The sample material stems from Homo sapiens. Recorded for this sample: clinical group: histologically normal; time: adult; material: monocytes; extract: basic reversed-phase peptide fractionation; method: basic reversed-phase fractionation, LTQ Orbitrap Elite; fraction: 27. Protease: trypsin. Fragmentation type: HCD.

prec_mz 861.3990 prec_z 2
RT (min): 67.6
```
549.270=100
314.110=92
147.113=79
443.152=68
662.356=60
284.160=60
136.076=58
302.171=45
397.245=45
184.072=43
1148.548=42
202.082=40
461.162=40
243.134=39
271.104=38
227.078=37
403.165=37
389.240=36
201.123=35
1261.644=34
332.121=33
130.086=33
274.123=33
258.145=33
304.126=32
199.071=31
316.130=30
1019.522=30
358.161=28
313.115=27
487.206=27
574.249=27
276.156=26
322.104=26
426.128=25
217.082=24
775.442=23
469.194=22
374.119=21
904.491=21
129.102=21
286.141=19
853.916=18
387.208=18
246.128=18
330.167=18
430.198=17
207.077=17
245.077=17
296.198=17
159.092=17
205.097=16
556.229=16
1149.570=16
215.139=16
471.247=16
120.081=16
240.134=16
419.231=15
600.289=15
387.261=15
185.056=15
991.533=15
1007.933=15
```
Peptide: (carb)-SNSELEDEILC(cam)LEK
Probability correct: 99%
Could also be: -
Molecular formula: C70H116N18O30S
Matched peaks:
y_1-H2O: 129.102
y_1-NH3: 130.086
y_1: 147.113
int(NS-H2O): 184.072
int(SE-H2O): 199.071
int(NS): 202.082
int(EL-CO): 215.139
int(SE): 217.082
b_2-H2O: 227.078
int(EL): 243.134
int(ED): 245.077
int(LC(cam)-CO): 246.128
y_2-H2O: 258.145
int(LC(cam)): 274.123
y_2: 276.156
a_3: 304.126
b_3-H2O: 314.110
int(SEL): 330.167
b_3: 332.121
int(LED): 358.161
int(EDE): 374.119
int(ILC(cam)): 387.208
y_3: 389.240
int(C(cam)LE): 403.165
b_4-H2O: 443.152
b_4: 461.162
int(DEIL): 471.247
int(ELED): 487.206
y_4: 549.270
b_5-H2O: 556.229
b_5: 574.249
y_5: 662.356
y_6: 775.442
y_7: 904.491
y_8: 1019.522
y_9: 1148.548
y_10: 1261.644